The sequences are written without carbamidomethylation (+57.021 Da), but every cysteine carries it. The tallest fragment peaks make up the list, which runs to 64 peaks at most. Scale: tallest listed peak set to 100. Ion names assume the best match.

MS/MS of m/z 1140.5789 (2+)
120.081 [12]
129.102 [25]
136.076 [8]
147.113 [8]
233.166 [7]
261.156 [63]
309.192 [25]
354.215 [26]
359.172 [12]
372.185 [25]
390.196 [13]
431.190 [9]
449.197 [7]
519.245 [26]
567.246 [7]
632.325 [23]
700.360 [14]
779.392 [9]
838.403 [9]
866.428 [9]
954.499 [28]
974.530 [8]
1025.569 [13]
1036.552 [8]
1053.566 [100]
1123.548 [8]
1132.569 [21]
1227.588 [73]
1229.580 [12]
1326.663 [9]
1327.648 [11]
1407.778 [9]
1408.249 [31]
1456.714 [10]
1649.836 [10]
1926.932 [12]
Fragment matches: 147.113 y1, 261.156 y2, 390.196 y3, 519.245 y4, 632.325 y5, 779.392 y6, 866.428 y7, 1227.588 y10, 1326.663 y11, 1926.932 y16, 354.215 b4, 954.499 b9, 1053.566 b10, 129.102 y1-18, 372.185 y3-18, 1036.552 b10-17, 359.172 internal-PFN, 120.081 immonium F, 136.076 immonium Y
Rank 1: KGPAPFNLEVPTYSFLEENK
ID confidence: confident
Next best: nothing close
Monoisotopic mass: 2279.1474 Da
Precursor mass error: -1.8 ppm
Explained intensity: 70%
Backbone bonds with an ion: 10 of 19
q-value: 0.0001
Neutral mass: 2279.143 Da
Residues whose order the peaks leave open: K1-A4, P5-E9, P11-Y13

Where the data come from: The enzyme used for digestion was trypsin. Note that the instrument was Q Exactive.